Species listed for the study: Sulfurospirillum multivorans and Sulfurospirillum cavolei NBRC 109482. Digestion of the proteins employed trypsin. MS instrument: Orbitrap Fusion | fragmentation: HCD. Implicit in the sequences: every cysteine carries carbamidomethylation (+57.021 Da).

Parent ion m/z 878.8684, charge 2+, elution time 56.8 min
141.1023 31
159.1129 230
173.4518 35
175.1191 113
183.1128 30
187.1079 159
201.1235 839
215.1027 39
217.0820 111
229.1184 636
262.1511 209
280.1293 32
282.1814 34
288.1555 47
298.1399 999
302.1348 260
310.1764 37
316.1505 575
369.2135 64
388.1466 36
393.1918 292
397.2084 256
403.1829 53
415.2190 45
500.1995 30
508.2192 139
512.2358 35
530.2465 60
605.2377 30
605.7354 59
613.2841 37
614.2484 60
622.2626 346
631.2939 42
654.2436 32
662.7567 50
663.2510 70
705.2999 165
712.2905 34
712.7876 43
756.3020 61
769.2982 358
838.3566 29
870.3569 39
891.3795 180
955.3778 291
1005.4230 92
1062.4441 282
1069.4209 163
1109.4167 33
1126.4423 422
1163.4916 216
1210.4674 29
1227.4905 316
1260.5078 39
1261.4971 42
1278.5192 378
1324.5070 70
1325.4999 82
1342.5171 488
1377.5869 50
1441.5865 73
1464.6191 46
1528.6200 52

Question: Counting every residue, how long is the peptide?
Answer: 15 residues long.

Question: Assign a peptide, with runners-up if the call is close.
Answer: DLSVDTGNWM[Oxidation]NDMSR
Assignment confidence: 99%
Next best: none

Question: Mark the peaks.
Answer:
- int SV-28, 159.1129
- y1, 175.1191
- int SV, 187.1079
- a2, 201.1235
- int VD, 215.1027
- int DT, 217.0820
- b2, 229.1184
- y2, 262.1511
- a3, 288.1555
- b3-18, 298.1399
- int SVD, 302.1348
- b3, 316.1505
- int DTGN, 388.1466
- y3, 393.1918
- b4-18, 397.2084
- int SVDT, 403.1829
- b4, 415.2190
- y4, 508.2192
- b5-18, 512.2358
- b5, 530.2465
- y5-17, 605.2377
- y10-17(2+), 605.7354
- b6-18, 613.2841
- y10(2+), 614.2484
- y5, 622.2626
- b6, 631.2939
- y11-18(2+), 662.7567
- y11-17(2+), 663.2510
- y6-64, 705.2999
- y12-18(2+), 712.2905
- y12-17(2+), 712.7876
- y13-17(2+), 756.3020
- y6, 769.2982
- prec-17(2+), 870.3569
- y7-64, 891.3795
- y7, 955.3778
- y8-64, 1005.4230
- y9-64, 1062.4441
- y8, 1069.4209
- y9-17, 1109.4167
- y9, 1126.4423
- y10-64, 1163.4916
- y10-17, 1210.4674
- y10, 1227.4905
- y11-64, 1278.5192
- y11-18, 1324.5070
- y11-17, 1325.4999
- y11, 1342.5171
- y12-64, 1377.5869
- y12, 1441.5865
- y13-64, 1464.6191
- y13, 1528.6200

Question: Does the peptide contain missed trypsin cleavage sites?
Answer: Missed cleavages: none.